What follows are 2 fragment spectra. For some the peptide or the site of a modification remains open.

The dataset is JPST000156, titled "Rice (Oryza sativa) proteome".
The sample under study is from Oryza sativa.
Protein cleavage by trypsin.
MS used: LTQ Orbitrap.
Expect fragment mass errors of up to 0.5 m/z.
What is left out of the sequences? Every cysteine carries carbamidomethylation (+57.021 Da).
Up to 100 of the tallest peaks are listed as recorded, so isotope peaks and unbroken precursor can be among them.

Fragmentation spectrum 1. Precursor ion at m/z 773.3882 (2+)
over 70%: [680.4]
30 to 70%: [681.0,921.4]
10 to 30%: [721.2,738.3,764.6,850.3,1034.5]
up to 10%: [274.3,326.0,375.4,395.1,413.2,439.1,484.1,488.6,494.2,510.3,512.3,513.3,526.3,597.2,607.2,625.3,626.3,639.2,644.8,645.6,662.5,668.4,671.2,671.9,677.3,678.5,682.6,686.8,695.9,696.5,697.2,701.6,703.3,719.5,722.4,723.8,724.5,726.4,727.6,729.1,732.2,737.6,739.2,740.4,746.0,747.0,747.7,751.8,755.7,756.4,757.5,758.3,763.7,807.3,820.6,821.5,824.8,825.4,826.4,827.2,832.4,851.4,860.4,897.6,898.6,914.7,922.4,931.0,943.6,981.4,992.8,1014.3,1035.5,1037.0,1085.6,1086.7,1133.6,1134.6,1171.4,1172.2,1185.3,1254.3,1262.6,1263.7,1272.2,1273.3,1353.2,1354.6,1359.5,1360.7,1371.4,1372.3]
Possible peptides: unidentified

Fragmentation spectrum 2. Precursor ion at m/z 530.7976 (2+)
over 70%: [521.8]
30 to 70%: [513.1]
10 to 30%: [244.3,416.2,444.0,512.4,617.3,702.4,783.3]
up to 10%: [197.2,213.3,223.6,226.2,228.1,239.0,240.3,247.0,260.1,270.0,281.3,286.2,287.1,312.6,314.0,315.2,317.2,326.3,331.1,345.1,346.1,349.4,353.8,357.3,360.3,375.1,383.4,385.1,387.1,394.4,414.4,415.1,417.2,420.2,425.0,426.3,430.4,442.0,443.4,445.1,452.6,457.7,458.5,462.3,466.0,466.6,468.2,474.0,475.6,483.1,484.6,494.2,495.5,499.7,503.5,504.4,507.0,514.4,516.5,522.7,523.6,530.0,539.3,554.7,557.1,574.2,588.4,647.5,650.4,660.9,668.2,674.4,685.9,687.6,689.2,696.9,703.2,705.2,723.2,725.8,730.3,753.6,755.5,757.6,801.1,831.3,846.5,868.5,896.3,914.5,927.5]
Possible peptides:
1. GATTILEDLK, probability 98%
Explained peaks: y2 at 260.1; y3 at 375.1; y5 at 617.3; y6 at 730.3; y7 at 831.3; b4 at 331.1; b5 at 444.0; b6 at 557.1; b7-18 at 668.2; b8-18 at 783.3; b9-18 at 896.3; y7(2+) or a5 at 416.2; prec-18(2+) at 521.8; b5+i at 445.1